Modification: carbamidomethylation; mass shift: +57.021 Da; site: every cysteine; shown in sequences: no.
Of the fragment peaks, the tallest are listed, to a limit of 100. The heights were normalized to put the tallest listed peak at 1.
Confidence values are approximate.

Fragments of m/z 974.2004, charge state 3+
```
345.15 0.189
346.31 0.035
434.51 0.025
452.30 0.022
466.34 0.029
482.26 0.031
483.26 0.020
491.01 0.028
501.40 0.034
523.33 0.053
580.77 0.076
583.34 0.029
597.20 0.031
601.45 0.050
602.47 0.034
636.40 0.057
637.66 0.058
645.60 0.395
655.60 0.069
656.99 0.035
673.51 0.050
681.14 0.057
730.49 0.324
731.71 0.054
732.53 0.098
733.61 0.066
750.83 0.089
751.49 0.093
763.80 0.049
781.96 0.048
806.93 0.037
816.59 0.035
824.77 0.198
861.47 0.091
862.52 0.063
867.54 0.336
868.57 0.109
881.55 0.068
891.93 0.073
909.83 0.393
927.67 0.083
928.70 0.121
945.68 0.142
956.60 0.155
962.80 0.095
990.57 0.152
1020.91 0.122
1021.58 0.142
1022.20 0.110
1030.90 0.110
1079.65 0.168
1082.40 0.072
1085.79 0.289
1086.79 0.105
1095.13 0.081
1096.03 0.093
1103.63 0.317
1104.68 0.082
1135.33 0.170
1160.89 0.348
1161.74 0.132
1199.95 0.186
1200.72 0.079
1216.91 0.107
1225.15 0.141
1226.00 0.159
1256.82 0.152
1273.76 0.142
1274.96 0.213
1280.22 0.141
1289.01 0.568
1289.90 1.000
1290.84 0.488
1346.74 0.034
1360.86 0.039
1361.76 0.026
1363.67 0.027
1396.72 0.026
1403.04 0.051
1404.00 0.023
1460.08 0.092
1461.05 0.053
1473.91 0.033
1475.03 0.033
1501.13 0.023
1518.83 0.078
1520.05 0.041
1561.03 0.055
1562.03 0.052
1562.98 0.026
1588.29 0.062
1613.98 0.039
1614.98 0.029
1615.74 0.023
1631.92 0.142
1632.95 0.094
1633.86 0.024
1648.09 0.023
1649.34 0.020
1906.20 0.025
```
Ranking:
  (+26)-LGFKEMEEIGLSTGLPLVLHGGTGIPTK, probability 0.85
  none of these, probability 0.15
Modified residues: an acetaldehyde adduct on the N-terminus | Theoretical neutral mass: 2919.5780 Da | Precursor mass error: +0.5 ppm | Intensity explained: 61% | Backbone bonds with an ion: 17 of 27 | From protein: Fructose-bisphosphate aldolase (fba, P67477) | Location: 190-217 | Residues the ladder does not order: L1-K4, G10-L11, P16-L17, G22-I25, P26-K28
Fragment annotation: 345.15 [y_3+], 434.51 [y_9++], 491.01 [y_10++], 583.34 [b_5-H2O+], 601.45 [b_5+], 645.60 [y_13++], 673.51 [y_7+], 730.49 [y_8+], 732.53 [b_6+], 816.59 [b_15++], 824.77 [y_17++], 861.47 [b_7+], 862.52 [b_7+ isotope], 867.54 [y_9+], 868.57 [y_9+ isotope], 909.83 [y_19++], 990.57 [b_8+], 1030.90 [y_21++], 1079.65 [y_11+], 1095.13 [y_22++], 1096.03 [b_20++], 1103.63 [b_9+], 1104.68 [b_9+ isotope], 1160.89 [y_23++], 1225.15 [y_24++], 1273.76 [b_11+], 1289.01 [b_25++], 1289.90 [y_13+], 1290.84 [y_13+ isotope], 1360.86 [b_12+], 1361.76 [b_12+ isotope], 1403.04 [y_14+], 1404.00 [y_14+ isotope], 1460.08 [y_15+], 1461.05 [y_15+ isotope], 1518.83 [b_14+], 1561.03 [y_16+], 1562.03 [y_16+ isotope], 1613.98 [b_15-H2O+], 1614.98 [b_15-H2O+ isotope], 1631.92 [b_15+], 1632.95 [b_15+ isotope], 1648.09 [y_17+]

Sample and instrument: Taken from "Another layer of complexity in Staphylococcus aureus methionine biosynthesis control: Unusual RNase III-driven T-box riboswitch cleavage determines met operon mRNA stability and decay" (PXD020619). The sample originates from Staphylococcus aureus subsp. aureus str. Newman. Proteolysis: trypsin. The fragment scans are low resolution (about ±0.5 m/z).